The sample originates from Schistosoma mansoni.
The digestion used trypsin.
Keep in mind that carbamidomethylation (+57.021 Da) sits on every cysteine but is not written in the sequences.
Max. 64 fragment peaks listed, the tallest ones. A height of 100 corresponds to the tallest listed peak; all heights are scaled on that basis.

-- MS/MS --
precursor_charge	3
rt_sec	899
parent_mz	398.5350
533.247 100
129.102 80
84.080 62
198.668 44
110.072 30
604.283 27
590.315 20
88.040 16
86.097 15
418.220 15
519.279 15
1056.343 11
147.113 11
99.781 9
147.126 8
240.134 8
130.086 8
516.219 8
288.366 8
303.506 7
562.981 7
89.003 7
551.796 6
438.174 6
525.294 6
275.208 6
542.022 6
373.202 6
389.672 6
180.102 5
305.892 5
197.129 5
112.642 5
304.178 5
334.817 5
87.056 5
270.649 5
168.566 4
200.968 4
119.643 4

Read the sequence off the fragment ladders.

Precursor m/z = 398.5350, charge = 3+, neutral mass = 1192.583 Da.

The y-ion series, read from the C-terminus, with a start of 19.018 (water plus a proton):
y1 147.113: +128.095 = K
y2 275.208: +128.095 = K
y4 519.279: +244.071 = maybe D + E, or M(+15.99) + P; order not shown
y5 590.315: +71.036 = A
Beyond the last y ion, up to the whole peptide (MH+): 603.28 = an unread stretch

b ions: N-terminus first, starting mass one proton (1.007):
b2 304.178: +303.171 = maybe F + R; order not shown
b3 418.220: +114.042 = N
b4 533.247: +115.027 = D
b5 604.283: +71.036 = A

Reading, N- to C-terminus: <303.171>NDAA<244.071>KK (unresolved stretches are given as masses).

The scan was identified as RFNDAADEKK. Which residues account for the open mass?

The gap of 303.171 is RF, calculated 303.170.
The gap of 244.071 is DE, calculated 244.070.
Whole peptide: calculated 1192.584 Da, measured 1192.583.

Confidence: 0.99
Fragment ions: b4 at 533.25, y1-H2O at 129.10, Imm-K-NH3 at 84.08, b5 at 604.28, y5 at 590.32, Imm-D at 88.04, b3 at 418.22, y4 at 519.28, y1 at 147.11, y1-NH3 at 130.09, b4-NH3 at 516.22, y2 at 275.21, b2 at 304.18, Imm-N at 87.06